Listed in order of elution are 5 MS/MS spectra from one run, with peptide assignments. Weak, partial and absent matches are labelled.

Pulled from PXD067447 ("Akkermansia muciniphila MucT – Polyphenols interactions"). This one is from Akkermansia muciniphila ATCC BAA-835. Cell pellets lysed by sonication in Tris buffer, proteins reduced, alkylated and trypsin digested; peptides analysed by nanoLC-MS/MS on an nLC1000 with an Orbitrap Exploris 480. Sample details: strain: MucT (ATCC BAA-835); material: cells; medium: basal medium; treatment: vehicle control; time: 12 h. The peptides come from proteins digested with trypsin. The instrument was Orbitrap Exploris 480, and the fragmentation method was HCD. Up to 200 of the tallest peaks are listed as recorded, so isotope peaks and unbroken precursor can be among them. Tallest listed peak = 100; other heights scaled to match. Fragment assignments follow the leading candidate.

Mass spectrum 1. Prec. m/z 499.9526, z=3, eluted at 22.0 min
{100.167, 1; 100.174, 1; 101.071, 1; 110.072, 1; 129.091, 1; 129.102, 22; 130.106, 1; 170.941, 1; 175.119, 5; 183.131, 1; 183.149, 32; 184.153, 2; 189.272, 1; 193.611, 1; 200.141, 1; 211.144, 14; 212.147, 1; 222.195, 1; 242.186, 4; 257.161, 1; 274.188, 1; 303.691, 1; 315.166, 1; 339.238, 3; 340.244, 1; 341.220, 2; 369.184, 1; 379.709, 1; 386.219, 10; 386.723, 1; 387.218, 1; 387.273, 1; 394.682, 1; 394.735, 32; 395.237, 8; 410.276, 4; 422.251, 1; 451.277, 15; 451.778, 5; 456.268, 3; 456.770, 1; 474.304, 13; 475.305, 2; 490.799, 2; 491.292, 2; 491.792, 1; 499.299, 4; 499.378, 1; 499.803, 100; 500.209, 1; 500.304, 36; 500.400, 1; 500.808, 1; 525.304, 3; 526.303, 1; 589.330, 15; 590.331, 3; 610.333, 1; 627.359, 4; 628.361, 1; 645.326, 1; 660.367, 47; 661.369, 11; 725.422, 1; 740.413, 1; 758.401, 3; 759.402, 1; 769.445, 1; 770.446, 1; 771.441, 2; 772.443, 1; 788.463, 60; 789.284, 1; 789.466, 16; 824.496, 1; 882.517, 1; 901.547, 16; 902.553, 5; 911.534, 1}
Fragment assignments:
imm Q	101.07
y1	175.12
y3++	193.61
b2	242.19
y3-NH3	369.18
b7++	379.71
y3	386.22
y3 isotope	387.22
y5-NH3	610.33
y5	627.36
y5 isotope	628.36
b7	758.40
b7 isotope	759.40
Likeliest peptide: LKTSVNDLQLPNR (confidence 0.90)
Error: +3.3 ppm; Cleavages seen: 5 of 12; Protein match: PpiC-type peptidyl-prolyl cis-trans isomerase (Amuc_0167, B2ULW7); Residues whose order the peaks leave open: L1-K2, T3-D7, Q9-L10, P11-N12

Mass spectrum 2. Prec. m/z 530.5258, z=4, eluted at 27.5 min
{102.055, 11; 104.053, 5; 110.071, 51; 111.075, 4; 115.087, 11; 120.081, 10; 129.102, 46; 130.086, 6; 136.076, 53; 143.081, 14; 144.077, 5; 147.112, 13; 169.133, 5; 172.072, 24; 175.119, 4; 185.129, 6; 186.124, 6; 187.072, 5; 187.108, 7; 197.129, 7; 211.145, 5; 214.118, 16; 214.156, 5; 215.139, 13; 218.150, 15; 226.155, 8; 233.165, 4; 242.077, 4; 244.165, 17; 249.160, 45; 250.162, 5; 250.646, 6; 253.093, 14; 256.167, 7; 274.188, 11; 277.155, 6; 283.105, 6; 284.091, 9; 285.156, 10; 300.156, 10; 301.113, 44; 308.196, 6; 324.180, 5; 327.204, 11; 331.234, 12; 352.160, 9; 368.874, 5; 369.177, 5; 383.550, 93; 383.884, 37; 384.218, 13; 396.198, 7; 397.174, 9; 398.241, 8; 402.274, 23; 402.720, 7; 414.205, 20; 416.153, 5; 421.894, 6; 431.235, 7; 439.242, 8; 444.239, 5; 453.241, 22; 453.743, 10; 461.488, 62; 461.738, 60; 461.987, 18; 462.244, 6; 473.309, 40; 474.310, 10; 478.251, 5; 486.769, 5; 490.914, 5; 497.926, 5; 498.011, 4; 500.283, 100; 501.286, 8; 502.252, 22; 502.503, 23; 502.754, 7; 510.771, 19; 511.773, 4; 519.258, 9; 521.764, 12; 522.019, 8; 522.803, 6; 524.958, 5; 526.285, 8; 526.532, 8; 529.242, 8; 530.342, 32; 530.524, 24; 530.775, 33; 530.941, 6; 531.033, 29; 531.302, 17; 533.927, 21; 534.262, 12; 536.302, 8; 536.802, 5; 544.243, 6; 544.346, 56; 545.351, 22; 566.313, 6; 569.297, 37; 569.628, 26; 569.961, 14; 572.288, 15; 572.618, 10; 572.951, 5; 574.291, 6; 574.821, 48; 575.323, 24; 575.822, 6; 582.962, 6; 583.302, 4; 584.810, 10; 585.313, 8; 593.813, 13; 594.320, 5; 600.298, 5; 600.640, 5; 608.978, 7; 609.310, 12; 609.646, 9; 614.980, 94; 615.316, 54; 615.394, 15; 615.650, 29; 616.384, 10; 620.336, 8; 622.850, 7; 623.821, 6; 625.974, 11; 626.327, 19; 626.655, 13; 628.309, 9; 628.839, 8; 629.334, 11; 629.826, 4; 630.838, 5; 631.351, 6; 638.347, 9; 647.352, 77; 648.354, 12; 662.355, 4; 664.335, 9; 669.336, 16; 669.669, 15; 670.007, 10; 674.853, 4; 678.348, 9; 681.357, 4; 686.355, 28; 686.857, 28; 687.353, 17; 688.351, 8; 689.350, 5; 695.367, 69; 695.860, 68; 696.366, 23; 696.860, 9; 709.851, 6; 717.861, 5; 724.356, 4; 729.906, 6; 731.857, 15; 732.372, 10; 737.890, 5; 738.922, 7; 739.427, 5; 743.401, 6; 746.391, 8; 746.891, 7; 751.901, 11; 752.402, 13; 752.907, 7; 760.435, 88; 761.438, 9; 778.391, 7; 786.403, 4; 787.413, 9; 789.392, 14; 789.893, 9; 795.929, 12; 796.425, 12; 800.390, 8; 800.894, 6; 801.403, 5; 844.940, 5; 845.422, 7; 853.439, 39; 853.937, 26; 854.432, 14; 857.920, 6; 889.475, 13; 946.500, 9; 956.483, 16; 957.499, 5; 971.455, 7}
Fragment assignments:
imm E	102.06
imm M	104.05
imm H	110.07
imm H isotope	111.08
imm F	120.08
y1-H2O	129.10
y1-NH3	130.09
imm Y	136.08
y1	147.11
y2-H2O	226.16
y2	244.17
a2	249.16
a2 isotope	250.16
b2	277.16
y3-H2O	327.20
internal HDV	352.16
y9+++	383.55
y9+++ isotope	383.88
y9+++ 2nd isotope	384.22
internal YHD	416.15
y10+++	421.89
y15++++	461.49
y15++++ isotope	461.74
y15++++ 2nd isotope	461.99
y12+++	497.93
y16++++	502.25
y16++++ isotope	502.50
y16++++ 2nd isotope	502.75
precursor++++	530.52
precursor++++ isotope	530.78
y9-NH3++	566.31
y14+++	569.30
y14+++ isotope	569.63
y14+++ 2nd isotope	569.96
y9++	574.82
y9++ isotope	575.32
y9++ 2nd isotope	575.82
y15+++	614.98
y15+++ isotope	615.32
y15+++ 2nd isotope	615.65
y10-NH3++	623.82
b15+++	625.97
b5	628.31
y16+++	669.34
y16+++ isotope	669.67
y16+++ 2nd isotope	670.01
y12++	746.39
y12++ isotope	746.89
y13-NH3++	787.41
y13++	795.93
y13++ isotope	796.43
y14++	853.44
y14++ isotope	853.94
y14++ 2nd isotope	854.43
b8	971.46
Likeliest peptide: LYHDVVEDMRRFNVTPK (confidence 0.99)
Error: +2.9 ppm; Cleavages seen: 9 of 16; Protein match: Phosphoribosylformylglycinamidine cyclo-ligase (Amuc_0457, B2UNI3); Residues whose order the peaks leave open: V6-E7, M9-T15
Another precursor seems to contribute: NGELFPEVR (2+), giving b2 172.07, y1 175.12, y2 274.19, b3 301.11, y4 500.28, y5 647.35, y6 760.44, y7 889.48, y8 946.50

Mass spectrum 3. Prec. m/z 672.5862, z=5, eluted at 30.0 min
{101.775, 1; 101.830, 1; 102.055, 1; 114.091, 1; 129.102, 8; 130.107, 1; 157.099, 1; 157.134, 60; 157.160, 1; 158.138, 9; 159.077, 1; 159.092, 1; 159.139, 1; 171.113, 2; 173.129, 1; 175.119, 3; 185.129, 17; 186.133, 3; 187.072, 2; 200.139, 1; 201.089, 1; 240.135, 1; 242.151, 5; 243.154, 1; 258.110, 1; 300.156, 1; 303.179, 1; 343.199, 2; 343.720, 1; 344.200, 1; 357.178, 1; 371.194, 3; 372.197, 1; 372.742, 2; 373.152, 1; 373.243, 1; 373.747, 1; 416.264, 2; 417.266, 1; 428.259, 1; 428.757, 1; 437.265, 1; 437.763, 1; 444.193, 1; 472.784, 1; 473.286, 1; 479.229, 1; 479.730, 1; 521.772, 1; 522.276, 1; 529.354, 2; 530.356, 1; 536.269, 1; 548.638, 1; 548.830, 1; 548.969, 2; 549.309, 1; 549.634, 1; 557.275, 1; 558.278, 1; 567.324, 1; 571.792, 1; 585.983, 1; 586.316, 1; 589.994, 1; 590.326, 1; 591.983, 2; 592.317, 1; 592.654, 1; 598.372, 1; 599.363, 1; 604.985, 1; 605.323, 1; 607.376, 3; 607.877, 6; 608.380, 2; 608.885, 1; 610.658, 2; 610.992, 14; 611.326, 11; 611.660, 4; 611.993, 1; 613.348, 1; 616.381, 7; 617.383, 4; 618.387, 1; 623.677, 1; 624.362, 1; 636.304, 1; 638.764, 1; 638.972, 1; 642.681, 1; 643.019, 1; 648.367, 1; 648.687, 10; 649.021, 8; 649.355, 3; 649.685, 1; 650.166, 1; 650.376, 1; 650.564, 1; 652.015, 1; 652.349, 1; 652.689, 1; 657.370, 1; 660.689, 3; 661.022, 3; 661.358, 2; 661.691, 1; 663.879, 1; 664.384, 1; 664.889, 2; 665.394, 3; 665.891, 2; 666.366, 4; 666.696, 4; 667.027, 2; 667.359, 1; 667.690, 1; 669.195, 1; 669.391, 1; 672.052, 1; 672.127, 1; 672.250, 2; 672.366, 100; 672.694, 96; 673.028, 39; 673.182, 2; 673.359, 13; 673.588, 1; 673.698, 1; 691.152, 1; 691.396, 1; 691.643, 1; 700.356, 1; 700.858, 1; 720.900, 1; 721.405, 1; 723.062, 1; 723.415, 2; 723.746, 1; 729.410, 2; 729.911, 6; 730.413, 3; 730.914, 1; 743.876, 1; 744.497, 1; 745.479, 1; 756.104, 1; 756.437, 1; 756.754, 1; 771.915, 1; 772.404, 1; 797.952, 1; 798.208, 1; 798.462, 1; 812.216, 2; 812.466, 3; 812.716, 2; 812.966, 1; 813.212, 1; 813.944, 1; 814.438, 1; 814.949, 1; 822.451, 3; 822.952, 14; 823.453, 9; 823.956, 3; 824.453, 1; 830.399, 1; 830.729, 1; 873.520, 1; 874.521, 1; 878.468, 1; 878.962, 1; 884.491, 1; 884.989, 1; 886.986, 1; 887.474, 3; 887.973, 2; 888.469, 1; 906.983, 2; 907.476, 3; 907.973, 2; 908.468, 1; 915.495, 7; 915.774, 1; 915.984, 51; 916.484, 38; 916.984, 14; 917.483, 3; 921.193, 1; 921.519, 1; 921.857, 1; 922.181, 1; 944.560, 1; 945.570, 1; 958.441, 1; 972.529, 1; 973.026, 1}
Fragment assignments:
imm E	102.06
b2	171.11
y1	175.12
b3	242.15
b3 isotope	243.15
a4	343.20
y5++	343.72
a4 isotope	344.20
b4	371.19
b4 isotope	372.20
y9++	548.83
y15+++	589.99
y15+++ isotope	590.33
y10++	613.35
y16+++	623.68
y28^5	624.36
y11++	663.88
y11++ isotope	664.38
y20+++	756.10
y20+++ isotope	756.44
y13++	771.92
y15++	884.49
y15++ isotope	884.99
y25+++	921.19
y25+++ isotope	921.52
y25+++ 2nd isotope	921.86
Likeliest peptide: IGAEVKPGDILVGKITPKSETELAPEERLLR (confidence 0.90)
Error: +2.2 ppm; Cleavages seen: 13 of 30; Protein match: DNA-directed RNA polymerase subunit beta (rpoB, B2UQY2); Residues whose order the peaks leave open: I1-G2, V5-K6, P7-L11, V12-I15, P17-K18, S19-E20, L23-E26, E27-L30
Another precursor seems to contribute: AIGEWEDRLAEKSLLQR (3+), giving b2 185.13, y2 303.18, y3 416.26, b5 557.28, y5 616.38, y7 873.52, y8 944.56

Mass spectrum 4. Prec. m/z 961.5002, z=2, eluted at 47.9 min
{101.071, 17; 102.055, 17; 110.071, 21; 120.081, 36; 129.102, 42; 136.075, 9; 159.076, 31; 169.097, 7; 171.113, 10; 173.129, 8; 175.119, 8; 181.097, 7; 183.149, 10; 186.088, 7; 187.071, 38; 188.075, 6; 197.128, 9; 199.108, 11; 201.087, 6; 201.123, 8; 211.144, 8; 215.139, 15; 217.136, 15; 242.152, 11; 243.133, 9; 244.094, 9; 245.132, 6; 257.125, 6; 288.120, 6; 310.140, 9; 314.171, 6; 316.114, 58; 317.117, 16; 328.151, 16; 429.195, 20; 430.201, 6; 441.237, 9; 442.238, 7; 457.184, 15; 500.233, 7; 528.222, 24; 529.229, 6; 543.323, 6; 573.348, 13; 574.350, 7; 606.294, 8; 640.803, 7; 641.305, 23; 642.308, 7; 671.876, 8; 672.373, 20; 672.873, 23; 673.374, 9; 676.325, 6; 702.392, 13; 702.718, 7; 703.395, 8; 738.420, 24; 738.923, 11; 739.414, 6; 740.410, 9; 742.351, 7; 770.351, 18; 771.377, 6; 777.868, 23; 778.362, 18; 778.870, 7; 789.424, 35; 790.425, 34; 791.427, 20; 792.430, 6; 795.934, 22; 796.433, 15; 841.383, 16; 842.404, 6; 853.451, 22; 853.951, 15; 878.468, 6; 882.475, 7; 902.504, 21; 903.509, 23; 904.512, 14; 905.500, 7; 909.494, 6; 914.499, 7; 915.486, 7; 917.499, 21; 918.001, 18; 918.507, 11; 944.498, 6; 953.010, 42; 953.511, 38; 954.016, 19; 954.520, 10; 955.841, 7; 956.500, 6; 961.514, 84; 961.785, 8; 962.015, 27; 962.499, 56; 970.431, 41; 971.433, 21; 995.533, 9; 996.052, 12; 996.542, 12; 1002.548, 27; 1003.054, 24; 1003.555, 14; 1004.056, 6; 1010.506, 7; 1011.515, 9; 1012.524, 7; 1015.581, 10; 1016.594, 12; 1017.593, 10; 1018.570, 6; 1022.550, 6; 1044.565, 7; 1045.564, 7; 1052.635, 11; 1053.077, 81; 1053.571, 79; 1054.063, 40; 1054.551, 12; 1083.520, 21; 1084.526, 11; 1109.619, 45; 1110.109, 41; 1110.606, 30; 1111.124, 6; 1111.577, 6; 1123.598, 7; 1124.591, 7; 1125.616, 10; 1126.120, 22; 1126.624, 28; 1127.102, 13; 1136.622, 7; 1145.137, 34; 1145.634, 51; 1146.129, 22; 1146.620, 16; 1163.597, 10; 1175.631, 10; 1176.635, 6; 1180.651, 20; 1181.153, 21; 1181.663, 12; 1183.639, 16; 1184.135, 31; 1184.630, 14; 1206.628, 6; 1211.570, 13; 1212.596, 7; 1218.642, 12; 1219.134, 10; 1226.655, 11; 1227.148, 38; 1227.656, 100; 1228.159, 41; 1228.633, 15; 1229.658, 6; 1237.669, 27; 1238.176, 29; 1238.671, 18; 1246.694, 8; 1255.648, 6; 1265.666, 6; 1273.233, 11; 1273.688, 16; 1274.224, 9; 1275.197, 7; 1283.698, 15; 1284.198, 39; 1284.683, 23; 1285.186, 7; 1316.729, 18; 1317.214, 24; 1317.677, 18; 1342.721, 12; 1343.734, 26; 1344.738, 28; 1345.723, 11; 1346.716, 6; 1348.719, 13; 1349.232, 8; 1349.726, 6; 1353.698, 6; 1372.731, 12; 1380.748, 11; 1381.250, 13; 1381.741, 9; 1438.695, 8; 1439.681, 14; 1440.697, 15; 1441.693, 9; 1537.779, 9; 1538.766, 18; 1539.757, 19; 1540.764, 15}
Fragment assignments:
imm E	102.06
imm H	110.07
y1-H2O	129.10
imm Y	136.08
a2	171.11
b2-H2O	181.10
b2	199.11
b3-H2O	310.14
b3	328.15
b4	457.18
a5	500.23
b5	528.22
b5 isotope	529.23
b6	641.31
b6 isotope	642.31
y13-NH3++	789.42
y14-H2O++	853.45
y14-H2O++ isotope	853.95
b10	1124.59
b13	1539.76
b13 isotope	1540.76
Likeliest peptide: TPEEAIAILWDYHHVK (confidence 0.45) / REQAPRPPM[+15.9949]AEPAEGLR via the M+1 peak (confidence 0.05) / other (confidence 0.50)
More than one sequence is compatible with the scan.
Another precursor seems to contribute: DAELSDFIYRVEVPTELISEVRNGK (3+), giving b2 187.07, b3 316.11, b4 429.20, y8 902.50, y9 1015.58, y12 1342.72

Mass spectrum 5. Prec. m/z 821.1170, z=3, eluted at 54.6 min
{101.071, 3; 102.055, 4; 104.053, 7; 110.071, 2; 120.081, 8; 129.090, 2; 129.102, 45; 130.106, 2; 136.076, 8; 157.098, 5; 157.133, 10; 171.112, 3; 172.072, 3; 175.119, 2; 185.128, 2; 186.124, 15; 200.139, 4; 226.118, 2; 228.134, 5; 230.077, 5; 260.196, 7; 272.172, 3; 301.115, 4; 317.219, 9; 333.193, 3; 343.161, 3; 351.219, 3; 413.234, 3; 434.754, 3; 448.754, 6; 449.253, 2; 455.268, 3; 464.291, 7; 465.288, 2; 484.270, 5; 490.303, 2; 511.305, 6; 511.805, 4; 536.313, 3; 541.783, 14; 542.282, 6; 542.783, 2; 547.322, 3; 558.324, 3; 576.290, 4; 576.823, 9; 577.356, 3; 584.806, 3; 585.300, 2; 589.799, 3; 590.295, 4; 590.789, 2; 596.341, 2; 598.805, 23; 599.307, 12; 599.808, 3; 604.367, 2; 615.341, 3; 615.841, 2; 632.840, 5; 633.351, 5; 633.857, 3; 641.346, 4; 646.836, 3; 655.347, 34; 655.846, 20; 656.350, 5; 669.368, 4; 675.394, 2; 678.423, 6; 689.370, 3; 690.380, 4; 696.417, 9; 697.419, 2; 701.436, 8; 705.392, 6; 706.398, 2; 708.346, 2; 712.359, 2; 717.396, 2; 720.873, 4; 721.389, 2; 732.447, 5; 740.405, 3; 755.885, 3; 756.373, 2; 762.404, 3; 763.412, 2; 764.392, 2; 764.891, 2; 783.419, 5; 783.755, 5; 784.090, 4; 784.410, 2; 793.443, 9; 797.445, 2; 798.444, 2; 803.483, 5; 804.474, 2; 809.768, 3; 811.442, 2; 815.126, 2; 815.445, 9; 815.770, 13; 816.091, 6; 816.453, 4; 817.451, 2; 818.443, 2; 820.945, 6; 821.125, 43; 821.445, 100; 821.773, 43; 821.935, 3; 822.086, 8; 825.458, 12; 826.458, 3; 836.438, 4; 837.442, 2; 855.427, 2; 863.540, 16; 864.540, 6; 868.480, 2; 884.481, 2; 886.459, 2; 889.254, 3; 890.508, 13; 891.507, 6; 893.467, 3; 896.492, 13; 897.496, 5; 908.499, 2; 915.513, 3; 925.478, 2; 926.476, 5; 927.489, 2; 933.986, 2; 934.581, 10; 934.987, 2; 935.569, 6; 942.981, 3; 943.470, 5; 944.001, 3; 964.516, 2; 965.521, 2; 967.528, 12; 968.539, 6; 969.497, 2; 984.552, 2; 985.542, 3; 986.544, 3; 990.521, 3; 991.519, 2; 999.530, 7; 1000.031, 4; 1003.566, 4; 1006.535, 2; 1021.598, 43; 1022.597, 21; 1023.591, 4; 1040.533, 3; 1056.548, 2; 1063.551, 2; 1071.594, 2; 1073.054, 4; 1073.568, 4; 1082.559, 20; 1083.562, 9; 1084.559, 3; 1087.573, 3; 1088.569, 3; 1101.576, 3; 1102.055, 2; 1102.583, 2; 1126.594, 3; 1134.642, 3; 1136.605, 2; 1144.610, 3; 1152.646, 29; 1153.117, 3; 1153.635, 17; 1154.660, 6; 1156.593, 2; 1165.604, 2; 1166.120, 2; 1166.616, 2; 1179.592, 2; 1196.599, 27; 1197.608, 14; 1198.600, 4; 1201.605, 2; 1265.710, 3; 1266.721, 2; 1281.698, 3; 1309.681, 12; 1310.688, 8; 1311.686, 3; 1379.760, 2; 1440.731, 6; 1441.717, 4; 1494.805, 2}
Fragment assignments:
imm Q	101.07
imm E	102.06
imm M	104.05
imm F	120.08
a2	129.10
a2 isotope	130.11
b2	157.10
internal VA	171.11
internal GK	186.12
a3	200.14
b3	228.13
internal DN	230.08
y2	260.20
internal ADN	301.12
y3	317.22
internal FGK	333.19
internal DNL	343.16
b8++	413.23
b9++	448.75
b9++ isotope	449.25
b5	455.27
y4	464.29
b10++	484.27
internal KTLF	490.30
y10++	511.31
y10++ isotope	511.81
b11++	541.78
b11++ isotope	542.28
b11++ 2nd isotope	542.78
y11++	576.82
b12-H2O++	589.80
b12-NH3++	590.30
b12++	598.81
b12++ isotope	599.31
b12++ 2nd isotope	599.81
b13-NH3++	646.84
b13++	655.35
b13++ isotope	655.85
b13++ 2nd isotope	656.35
y6	678.42
y13++	690.38
b7	696.42
b7 isotope	697.42
b14-NH3++	712.36
b14++	720.87
b15-NH3++	755.89
b15++	764.39
b15++ isotope	764.89
y15++	783.42
precursor-NH3+++	815.45
b8	825.46
b8 isotope	826.46
y8	863.54
y8 isotope	864.54
b9	896.49
b9 isotope	897.50
b19-H2O++	933.99
y9	934.58
b19++	942.98
b10	967.53
b10 isotope	968.54
b20-H2O++	990.52
b20++	999.53
b20++ isotope	1000.03
y10	1021.60
y10 isotope	1022.60
y10 2nd isotope	1023.59
b21++	1073.05
b11	1082.56
b11 isotope	1083.56
b11 2nd isotope	1084.56
b22++	1101.58
y11-H2O	1134.64
y22-NH3++	1144.61
y11	1152.65
y22++	1153.12
b23-H2O++	1156.59
b23++	1165.60
b12-NH3	1179.59
b12	1196.60
b12 isotope	1197.61
y12	1265.71
y12 isotope	1266.72
a13	1281.70
b13	1309.68
b13 isotope	1310.69
b13 2nd isotope	1311.69
y13	1379.76
b14	1440.73
y14	1494.81
Likeliest peptide: GVAARLQEAADNLMSAGKTLFGKI (confidence 0.99)
Error: +5.4 ppm; Cleavages seen: 19 of 23; Protein match: Fructose-bisphosphate aldolase (Amuc_0721, B2UQ23); Residues whose order the peaks leave open: G1-V2, A4-R5, L6-Q7, G17-K18